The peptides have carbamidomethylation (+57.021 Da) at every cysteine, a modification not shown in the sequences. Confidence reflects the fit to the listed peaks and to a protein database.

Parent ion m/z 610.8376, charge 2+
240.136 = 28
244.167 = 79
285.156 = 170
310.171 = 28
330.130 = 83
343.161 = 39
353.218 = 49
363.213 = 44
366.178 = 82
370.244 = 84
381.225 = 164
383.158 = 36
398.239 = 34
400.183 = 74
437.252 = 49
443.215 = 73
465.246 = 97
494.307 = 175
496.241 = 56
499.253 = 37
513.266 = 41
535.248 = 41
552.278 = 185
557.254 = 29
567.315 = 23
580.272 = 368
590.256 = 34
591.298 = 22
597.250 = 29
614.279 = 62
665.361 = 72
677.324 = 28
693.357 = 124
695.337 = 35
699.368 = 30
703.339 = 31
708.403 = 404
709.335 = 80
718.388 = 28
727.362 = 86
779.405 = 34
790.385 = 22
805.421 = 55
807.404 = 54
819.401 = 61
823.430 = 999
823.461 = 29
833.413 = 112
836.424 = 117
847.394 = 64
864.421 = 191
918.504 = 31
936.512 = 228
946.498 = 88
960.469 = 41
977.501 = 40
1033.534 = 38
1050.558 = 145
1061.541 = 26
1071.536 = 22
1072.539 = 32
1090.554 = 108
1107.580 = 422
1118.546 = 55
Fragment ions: 244.167 (y2) | 285.156 (b3) | 330.130 (int DVD) | 343.161 (int NID) | 363.213 (y3-H2O) | 366.178 (int DLH) | 370.244 (a4) | 381.225 (y3) | 398.239 (b4) | 400.183 (int GNID) | 443.215 (int IDVD) | 465.246 (int VDLH) | 494.307 (y4) | 496.241 (b5-NH3) | 513.266 (b5) | 699.368 (a7) | 708.403 (y6) | 727.362 (b7) | 805.421 (y7-H2O) | 823.430 (y7) | 918.504 (y8-H2O) | 936.512 (y8) | 960.469 (b9-NH3) | 977.501 (b9) | 1033.534 (y9-NH3) | 1050.558 (y9) | 1090.554 (y10-NH3) | 1107.580 (y10)
Peptide matches:
1) IGNIDVDLHPK (firm)
PTMs: none | Theoretical neutral mass: 1219.6561 Da | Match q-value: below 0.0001 | Measured neutral mass: 1219.661 Da

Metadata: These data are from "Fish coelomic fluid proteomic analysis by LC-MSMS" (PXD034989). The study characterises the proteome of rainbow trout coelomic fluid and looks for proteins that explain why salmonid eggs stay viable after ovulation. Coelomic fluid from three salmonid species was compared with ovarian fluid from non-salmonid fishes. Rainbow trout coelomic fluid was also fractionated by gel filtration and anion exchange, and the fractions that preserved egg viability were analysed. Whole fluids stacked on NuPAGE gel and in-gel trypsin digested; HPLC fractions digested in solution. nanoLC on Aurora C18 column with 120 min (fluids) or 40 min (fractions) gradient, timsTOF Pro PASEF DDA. The protein sample was treated with trypsin for digestion. Acquisition instrument: timsTOF Pro.